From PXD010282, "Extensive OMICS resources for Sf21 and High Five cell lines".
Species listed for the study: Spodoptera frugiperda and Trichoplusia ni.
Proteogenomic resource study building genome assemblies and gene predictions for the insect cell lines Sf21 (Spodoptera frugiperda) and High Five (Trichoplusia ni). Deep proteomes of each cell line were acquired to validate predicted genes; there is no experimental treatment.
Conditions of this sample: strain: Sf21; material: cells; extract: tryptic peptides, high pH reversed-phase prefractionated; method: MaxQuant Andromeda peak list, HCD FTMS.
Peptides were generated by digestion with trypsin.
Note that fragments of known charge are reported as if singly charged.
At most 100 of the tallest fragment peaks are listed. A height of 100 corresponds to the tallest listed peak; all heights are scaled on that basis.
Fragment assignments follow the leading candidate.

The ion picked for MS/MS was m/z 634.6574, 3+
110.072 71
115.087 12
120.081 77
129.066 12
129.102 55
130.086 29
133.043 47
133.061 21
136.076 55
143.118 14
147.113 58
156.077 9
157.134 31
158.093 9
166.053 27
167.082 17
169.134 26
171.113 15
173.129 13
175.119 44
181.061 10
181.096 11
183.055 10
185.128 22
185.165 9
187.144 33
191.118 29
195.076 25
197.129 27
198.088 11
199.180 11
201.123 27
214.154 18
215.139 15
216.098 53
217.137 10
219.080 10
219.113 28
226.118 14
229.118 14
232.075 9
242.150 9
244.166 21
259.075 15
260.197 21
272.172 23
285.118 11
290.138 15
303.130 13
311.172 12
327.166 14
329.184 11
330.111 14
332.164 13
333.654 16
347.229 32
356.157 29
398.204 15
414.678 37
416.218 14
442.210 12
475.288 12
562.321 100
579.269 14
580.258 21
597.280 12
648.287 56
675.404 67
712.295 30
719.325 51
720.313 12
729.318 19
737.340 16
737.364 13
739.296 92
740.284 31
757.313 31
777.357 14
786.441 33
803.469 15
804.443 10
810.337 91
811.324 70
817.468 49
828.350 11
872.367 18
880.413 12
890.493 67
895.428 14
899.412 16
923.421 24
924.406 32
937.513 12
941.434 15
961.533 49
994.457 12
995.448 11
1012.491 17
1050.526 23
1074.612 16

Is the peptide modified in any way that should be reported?
Affirmative: oxidation on M2 and carbamidomethylation on C6.

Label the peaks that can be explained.
* 110.072 = Imm-H
* 129.102 = y1-H2O+
* 130.086 = y1-NH3+
* 133.043 = Imm-C(cam)
* 147.113 = y1+
* 157.134 = internal AL-CO
* 173.129 = internal IS-CO
* 185.128 = internal AL
* 198.088 = internal SQ-H2O
* 201.123 = internal IS
* 214.154 = internal QI-CO
* 216.098 = internal SQ
* 219.080 = internal M[Oxidation]A
* 232.075 = internal C[Carbamidomethyl]A
* 242.150 = internal QI
* 259.075 = b2-NH3+
* 260.197 = y2+
* 285.118 = internal SQS-H2O
* 290.138 = b5-H2O++
* 303.130 = internal SQS
* 311.172 = internal SQI-H2O
* 329.184 = internal SQI
* 330.111 = b3-NH3+
* 332.164 = internal M[Oxidation]AL
* 347.229 = y3+
* 414.678 = b7++
* 442.210 = b4-H2O+
* 475.288 = y4+
* 562.321 = y5+
* 579.269 = b5-H2O+
* 580.258 = b5-NH3+
* 597.280 = b5+
* 675.404 = y6+
* 729.318 = a6+
* 739.296 = b6-H2O+
* 740.284 = b6-NH3+
* 757.313 = b6+
* 786.441 = y7-NH3+
* 803.469 = y7+
* 810.337 = b7-H2O+
* 811.324 = b7-NH3+
* 828.350 = b7+
* 890.493 = y8+
* 923.421 = b8-H2O+
* 924.406 = b8-NH3+
* 941.434 = b8+
* 961.533 = y9+
* 994.457 = b9-H2O+
* 995.448 = b9-NH3+
* 1074.612 = y10+

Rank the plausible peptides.
1. QM[Oxidation]ALHC[Carbamidomethyl]ALASQISQSLK (prob. 0.99)

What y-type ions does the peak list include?
y1, y2, y3, y4, y5, y6, y7, y8, y9 and y10.

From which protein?
Tuberin-like isoform X1 (LOC118263967, A0A9R0ECP8, Spodoptera frugiperda), residues 1750 to 1766 (other genes whose proteins hold it: 1).

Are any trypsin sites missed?
No missed sites.

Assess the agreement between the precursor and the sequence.
The calculated m/z comes out at 634.6572, for an error of +0.2 ppm.